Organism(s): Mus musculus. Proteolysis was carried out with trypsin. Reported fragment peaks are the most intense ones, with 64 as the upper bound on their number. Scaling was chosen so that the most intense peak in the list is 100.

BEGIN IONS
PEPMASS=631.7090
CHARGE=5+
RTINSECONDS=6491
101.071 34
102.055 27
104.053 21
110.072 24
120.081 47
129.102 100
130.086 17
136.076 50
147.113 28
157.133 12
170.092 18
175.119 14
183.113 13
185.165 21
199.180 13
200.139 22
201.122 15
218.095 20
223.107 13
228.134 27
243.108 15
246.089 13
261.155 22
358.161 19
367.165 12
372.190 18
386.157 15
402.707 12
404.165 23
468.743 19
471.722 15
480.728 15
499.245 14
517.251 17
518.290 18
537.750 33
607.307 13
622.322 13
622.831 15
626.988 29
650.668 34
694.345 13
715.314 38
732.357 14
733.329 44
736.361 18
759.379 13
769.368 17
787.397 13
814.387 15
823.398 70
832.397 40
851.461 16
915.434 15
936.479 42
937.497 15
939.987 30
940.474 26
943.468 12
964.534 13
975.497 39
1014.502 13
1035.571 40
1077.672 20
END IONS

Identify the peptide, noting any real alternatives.
EHHLSEVQNMASEEKLEQVLSSMKENK
Posterior probability: 99%
Competing matches: none in contention

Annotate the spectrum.
129.102 y1-H2O, 823.398 y7, 733.329 b6, 936.479 y8, 832.397 b7, 975.497 y17^2+, 715.314 b6-H2O, 650.668 y17^3+, 101.071 imm. Q, 537.750 b9^2+, 939.987 y16^2+, 626.988 y16^3+, 147.113 y1, 102.055 a1, 228.134 internal VQ, 110.072 imm. H, 404.165 b3, 261.155 y2, 200.139 internal VQ-CO, 104.053 imm. M, 218.095 internal NM-CO, 358.161 b6-H2O^2+, 468.743 y8^2+, 518.290 y4, 372.190 y3-H2O, 736.361 y6, 130.086 y1-NH3, 517.251 b4, 814.387 b7-H2O, 471.722 b8-H2O^2+, 201.122 internal LS, 243.108 internal QN, 386.157 b3-H2O, 480.728 b8^2+, 732.357 y19^3+, 499.245 b4-H2O, 694.345 y18^3+, 246.089 internal NM, 183.113 internal LS-H2O, 367.165 b6^2+

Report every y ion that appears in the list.
y1, y2, y4, y6, y7, y8, y16, y17, y18 and y19.

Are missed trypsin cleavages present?
2 found, after K15 and K24.

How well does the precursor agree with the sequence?
theoretical_mz=631.7087; error=+0.5 ppm.